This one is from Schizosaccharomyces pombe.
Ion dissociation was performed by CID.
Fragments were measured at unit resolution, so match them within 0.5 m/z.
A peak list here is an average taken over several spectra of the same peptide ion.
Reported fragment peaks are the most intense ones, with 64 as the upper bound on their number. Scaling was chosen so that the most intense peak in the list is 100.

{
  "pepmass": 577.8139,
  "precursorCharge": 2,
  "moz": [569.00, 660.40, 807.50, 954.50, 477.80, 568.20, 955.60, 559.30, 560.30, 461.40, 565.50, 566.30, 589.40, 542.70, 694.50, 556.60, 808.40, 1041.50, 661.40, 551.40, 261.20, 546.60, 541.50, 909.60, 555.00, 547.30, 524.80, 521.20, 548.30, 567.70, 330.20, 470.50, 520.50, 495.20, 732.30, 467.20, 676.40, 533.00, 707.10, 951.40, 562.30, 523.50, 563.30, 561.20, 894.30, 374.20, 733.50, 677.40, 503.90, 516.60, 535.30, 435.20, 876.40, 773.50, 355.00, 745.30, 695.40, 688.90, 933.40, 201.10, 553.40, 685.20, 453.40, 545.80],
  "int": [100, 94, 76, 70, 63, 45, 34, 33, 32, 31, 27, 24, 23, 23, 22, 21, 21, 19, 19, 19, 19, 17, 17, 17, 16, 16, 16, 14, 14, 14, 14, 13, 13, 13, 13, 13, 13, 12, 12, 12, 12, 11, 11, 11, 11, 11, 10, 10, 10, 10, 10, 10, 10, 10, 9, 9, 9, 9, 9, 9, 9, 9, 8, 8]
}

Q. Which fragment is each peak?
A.
261.20: y3 +GGK
374.20: y4 +L
461.40: y5 +S
589.40: y6 +Q
660.40: y7 +A
807.50: y8 +F
954.50: y9 +F
477.80: y9^2
1041.50: y10 +S
201.10: b2 +IS
495.20: b4 +FF
694.50: b6 +AQ
330.20: b3-H2O
676.40: b6-H2O
569.00: parent-H2O^2
661.40: y7 13C
695.40: b6 13C
808.40: y8 13C
955.60: y9 13C

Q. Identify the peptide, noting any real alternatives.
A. ISFFAQSLGGK, probability 0.99

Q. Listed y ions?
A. y3, y4, y5, y6, y7, y8, y9 and y10.